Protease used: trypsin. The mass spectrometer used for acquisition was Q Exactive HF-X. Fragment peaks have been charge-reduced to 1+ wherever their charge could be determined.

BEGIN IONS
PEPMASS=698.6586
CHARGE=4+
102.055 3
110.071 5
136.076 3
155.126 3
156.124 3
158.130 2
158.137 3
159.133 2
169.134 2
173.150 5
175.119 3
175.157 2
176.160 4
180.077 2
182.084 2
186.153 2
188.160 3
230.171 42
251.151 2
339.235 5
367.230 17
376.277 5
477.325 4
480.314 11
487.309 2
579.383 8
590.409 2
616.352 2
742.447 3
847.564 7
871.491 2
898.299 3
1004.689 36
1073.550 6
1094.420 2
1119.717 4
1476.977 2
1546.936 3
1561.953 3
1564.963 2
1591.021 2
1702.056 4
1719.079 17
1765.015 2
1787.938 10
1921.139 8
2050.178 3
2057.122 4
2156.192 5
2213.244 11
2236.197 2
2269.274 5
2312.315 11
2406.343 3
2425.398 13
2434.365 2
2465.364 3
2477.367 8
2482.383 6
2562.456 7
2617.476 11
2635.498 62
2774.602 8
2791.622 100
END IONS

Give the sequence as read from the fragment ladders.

Precursor m/z 698.6586, charge 4+, neutral mass 2790.605 Da.

y series from the C-terminal end, starting value H2O + H+ (19.018):
y1 376.277: +357.259 = K(+229.16)
y2 477.325: +101.048 = T
y3 590.409: +113.084 = L/I
y5 1004.689: +414.280 = a gap that may be G + K(+229.16) (this step gives no order)
y6 1119.717: +115.028 = D
y7 1476.977: +357.260 = K(+229.16)
y8 1591.021: +114.044 = N
y9 1719.079: +128.058 = Q
y11 1921.139: +202.060 = a gap that may be A + M, or D + S (this step gives no order)
y12 2050.178: +129.039 = E
y13 2213.244: +163.066 = Y
y14 2312.315: +99.071 = V
y15 2425.398: +113.083 = L/I
Difference between MH+ and the last y ion: 366.21 = H with the terminal +229.16

Take a proton (1.007) as the start and read the b series from the N-terminus:
b1 367.230: +366.223 = H with the terminal +229.16
b2 480.314: +113.084 = L/I
b3 579.383: +99.069 = V
b4 742.447: +163.064 = Y
b5 871.491: +129.044 = E
b7 1073.550: +202.059 = a gap that may be A + M, or D + S (this step gives no order)
b? 1787.938: +714.388 = a stretch of undetermined residues

What the steps support is [TMT6plex]-HLVYE[gap 202.059]QNK[TMT6plex]D[gap 414.280]LTK[TMT6plex]; they leave the rest open. Mass does not tell L from I, so L stands for either.

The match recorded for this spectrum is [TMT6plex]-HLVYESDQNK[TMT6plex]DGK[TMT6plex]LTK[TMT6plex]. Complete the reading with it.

SD weighs 202.059, for the gap of 202.059.
GK[TMT6plex] weighs 414.279, for the gap of 414.280.
Whole peptide: calculated 2790.605 Da, measured 2790.605.

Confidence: 0.99
Peak annotations:
376.277	y1
477.325	y2
590.409	y3
1004.689	y5
1119.717	y6
1476.977	y7
1591.021	y8
1719.079	y9
1921.139	y11
2050.178	y12
2213.244	y13
2312.315	y14
2425.398	y15
367.230	b1
480.314	b2
579.383	b3
742.447	b4
871.491	b5
1073.550	b7
1787.938	b11
1702.056	y9-NH3
339.235	a1
2791.622	precursor
102.055	immonium E
110.071	immonium H
136.076	immonium Y
230.171	whole tag